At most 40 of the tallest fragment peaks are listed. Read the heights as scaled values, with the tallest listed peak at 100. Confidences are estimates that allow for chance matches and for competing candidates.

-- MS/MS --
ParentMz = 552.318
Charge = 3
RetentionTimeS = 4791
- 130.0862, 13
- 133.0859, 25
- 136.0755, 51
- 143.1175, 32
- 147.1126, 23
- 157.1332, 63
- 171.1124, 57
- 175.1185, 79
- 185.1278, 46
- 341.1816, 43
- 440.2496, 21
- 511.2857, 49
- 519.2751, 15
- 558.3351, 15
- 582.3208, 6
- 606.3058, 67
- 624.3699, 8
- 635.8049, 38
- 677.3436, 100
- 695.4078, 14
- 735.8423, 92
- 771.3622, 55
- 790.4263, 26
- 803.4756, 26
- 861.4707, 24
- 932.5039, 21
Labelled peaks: y1 at 147.1126, y5 at 519.2751, y6 at 606.3058, y7 at 677.3436, y8 at 790.4263, y9 at 861.4707, y10 at 932.5039, b2 at 171.1124, b7 at 624.3699, y1-NH3 at 130.0862, a2 at 143.1175, PTAA internal at 341.1816, PTAAV internal at 440.2496, PTAAVA internal at 511.2857
Hits:
* VAIPTAAVAALASGDTVK - 99%
Modified residues: none | Calculated monoisotopic mass: 1653.9301 Da | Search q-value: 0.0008 | Measured neutral mass: 1653.932 Da

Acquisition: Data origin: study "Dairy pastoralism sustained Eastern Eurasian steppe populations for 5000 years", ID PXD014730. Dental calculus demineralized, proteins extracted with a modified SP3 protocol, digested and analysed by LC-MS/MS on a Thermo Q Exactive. Recorded for this sample: organism: Homo sapiens (ancient); material: dental calculus; extract: demineralized, SP3 protein extraction. Enzyme: trypsin. Which instrument? Q Exactive.